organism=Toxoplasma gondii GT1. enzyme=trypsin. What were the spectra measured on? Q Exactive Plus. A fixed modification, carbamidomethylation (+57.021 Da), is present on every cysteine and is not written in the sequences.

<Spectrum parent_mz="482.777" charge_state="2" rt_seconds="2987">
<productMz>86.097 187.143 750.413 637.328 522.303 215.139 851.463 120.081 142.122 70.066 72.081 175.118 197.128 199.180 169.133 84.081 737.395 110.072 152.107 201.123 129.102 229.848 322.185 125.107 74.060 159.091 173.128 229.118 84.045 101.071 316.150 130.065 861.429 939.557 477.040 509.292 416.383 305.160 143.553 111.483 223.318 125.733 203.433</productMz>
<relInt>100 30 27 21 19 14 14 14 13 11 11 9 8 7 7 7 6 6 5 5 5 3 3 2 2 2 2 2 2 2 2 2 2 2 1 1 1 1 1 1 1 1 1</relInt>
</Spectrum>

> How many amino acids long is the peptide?
Length: 8 residues.

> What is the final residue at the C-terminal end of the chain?
That is arginine (R).

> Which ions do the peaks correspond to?
y1 = 175.118 | y2 = 322.185 | y4 = 522.303 | y5 = 637.328 | y6 = 750.413 | y7 = 851.463 | b2 = 215.139 | y2-NH3 = 305.160 | b2-H2O = 197.128 | a2 = 187.143 | internal SL-CO = 173.128 | internal SL = 201.123 | internal LD = 229.118 | internal LDS = 316.150 | imm(T) = 74.060 | imm(L/I) = 86.097 | imm(F) = 120.081

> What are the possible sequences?
LTLDSLFR
Match confidence: very high

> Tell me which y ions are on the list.
y1, y2, y4, y5, y6 and y7.

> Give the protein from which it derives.
Thioredoxin domain-containing protein (TGGT1_258826, S7UZ39), residues 830 to 837.

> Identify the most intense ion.
Peak m/z 86.097 -> imm(L/I): the immonium ion of leucine or isoleucine.

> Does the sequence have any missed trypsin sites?
Zero missed sites.